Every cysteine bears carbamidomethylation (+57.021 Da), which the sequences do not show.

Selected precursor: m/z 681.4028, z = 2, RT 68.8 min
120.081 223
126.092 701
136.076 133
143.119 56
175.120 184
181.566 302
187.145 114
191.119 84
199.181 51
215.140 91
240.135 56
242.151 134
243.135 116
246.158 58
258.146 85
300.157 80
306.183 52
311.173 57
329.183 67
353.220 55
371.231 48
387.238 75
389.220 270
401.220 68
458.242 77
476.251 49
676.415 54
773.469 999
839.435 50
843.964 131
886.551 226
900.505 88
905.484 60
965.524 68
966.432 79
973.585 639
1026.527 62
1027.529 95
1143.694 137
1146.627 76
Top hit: FAK(+42.01)SLPK(+42.01)FIAR
Confidence: 90%
Calculated mass: 1360.7867 Da
Precursor error: +3.2 ppm
Share of listed intensity explained: 72%
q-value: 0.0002
Measured neutral mass: 1360.791 Da
Residues whose order the peaks leave open: F1-A2, K7-I9
Peak identities: Imm-F 120.081, Imm-K(ac)-NH3 126.092, Imm-K(ac) 143.119, y1 175.120, a2 191.119, internal K(+42.01)S-H2O 240.135, internal AK(+42.01) 242.151, y2 246.158, internal K(+42.01)S 258.146, internal AK(+42.01)S-H2O 311.173, internal AK(+42.01)S 329.183, internal K(+42.01)SL-H2O 353.220, internal K(+42.01)SL 371.231, y6++ 387.238, b3 389.220, b4-H2O 458.242, b4 476.251, y5 676.415, y6 773.469, y7 886.551, y8 973.585, y9 1143.694

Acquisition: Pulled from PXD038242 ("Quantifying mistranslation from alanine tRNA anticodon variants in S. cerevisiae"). The origin of the sample is Saccharomyces cerevisiae. The sample: material: cells; medium: medium lacking leucine and uracil. Digestion protease: trypsin. Instrument: Orbitrap Eclipse (fragmentation by HCD).